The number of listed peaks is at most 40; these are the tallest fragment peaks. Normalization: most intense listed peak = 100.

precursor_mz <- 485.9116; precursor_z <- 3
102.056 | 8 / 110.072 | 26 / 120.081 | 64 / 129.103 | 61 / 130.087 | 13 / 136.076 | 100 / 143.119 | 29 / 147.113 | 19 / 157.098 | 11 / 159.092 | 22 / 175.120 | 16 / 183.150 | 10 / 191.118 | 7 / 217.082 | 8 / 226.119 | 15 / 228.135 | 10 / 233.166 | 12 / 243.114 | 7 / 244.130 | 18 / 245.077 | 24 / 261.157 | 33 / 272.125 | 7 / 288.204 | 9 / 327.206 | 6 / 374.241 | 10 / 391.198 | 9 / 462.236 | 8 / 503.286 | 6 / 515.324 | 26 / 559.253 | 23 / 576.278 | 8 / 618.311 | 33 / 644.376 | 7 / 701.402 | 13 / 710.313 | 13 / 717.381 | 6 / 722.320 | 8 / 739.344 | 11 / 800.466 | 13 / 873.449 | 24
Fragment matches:
y1 +K: 147.113
y2 +N: 261.157
y3 +I: 374.241
y4 +E: 503.286
y5 +D: 618.311
y6 +V: 717.381
b2 +KD: 244.130
b3 +F: 391.198
b4 +A: 462.236
b5 +N: 576.278
b6 +Y: 739.344
y1-H2O: 129.103
y1-NH3: 130.087
b2-H2O: 226.119
b5-NH3: 559.253
b6-NH3: 722.320
int(DE-CO): 217.082
int(IN): 228.135
int(DE): 245.077
Imm-E: 102.056
Imm-F: 120.081
Imm-Y: 136.076
Proposed peptides: {"KDFANYVDEINK": "99%"}
Theoretical neutral mass: 1454.7042 Da
Cleavages seen: 10 of 11
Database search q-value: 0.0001

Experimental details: Organisms in this study: Candidatus Kuenenia stuttgartensis and Candidatus Brocadia sapporoensis. Sample details: material: enrichment culture biomass. Cleaved with trypsin. Mass spectrometer: Q Exactive. Fragmentation method: HCD.